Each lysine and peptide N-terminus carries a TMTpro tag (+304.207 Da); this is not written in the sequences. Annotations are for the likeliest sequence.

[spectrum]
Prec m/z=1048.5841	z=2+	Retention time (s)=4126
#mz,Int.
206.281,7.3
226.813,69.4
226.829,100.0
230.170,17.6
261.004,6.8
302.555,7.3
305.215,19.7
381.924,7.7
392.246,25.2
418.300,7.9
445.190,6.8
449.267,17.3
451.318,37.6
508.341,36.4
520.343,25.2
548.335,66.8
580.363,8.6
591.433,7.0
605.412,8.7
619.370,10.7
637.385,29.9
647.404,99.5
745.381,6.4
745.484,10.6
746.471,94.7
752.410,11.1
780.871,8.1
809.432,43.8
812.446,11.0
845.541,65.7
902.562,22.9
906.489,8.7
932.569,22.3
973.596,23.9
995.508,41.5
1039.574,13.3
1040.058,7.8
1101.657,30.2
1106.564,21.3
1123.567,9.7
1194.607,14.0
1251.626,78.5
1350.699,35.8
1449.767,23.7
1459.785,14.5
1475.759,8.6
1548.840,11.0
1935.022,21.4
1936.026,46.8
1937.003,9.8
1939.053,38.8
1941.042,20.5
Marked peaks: 451.318 -> y1 +K, 508.341 -> y2 +G, 637.385 -> y3 +E, 752.410 -> y4 +D, 809.432 -> y5 +G, 995.508 -> y6 +W, 1123.567 -> y7 +Q, 1194.607 -> y8 +A, 1251.626 -> y9 +G, 1350.699 -> y10 +V, 1449.767 -> y11 +V, 1548.840 -> y12 +V, 392.246 -> b1 +S, 449.267 -> b2 +G, 548.335 -> b3 +V, 647.404 -> b4 +V, 746.471 -> b5 +V, 845.541 -> b6 +V, 902.562 -> b7 +G, 973.596 -> b8 +A, 1101.657 -> b9 +Q, 1459.785 -> b12 +WGD, 619.370 -> y3-H2O, 520.343 -> a3, 1039.574 -> prec-H2O^2+, 305.215 -> cleaved tag
Candidates, best first:
* SGVVVVGAQWGDEGK | 99%
PTMs: only the fixed ones
Formula: C81[13C]14H152N20[15N]4O28
Theoretical neutral mass: 2095.1559 Da
Share of listed intensity explained: 64%
Bond coverage: 14 of 14
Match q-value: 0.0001
Precursor neutral mass: 2095.154 Da

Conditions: The sample was obtained from Bdellovibrio bacteriovorus HD100. Sample details: strain: HD100 and K-12 MG1655; material: cell pellet; genotype: wild type; medium: Ca/HEPES buffer. Protease for the digest: trypsin. Spectrometer: Orbitrap Fusion Lumos.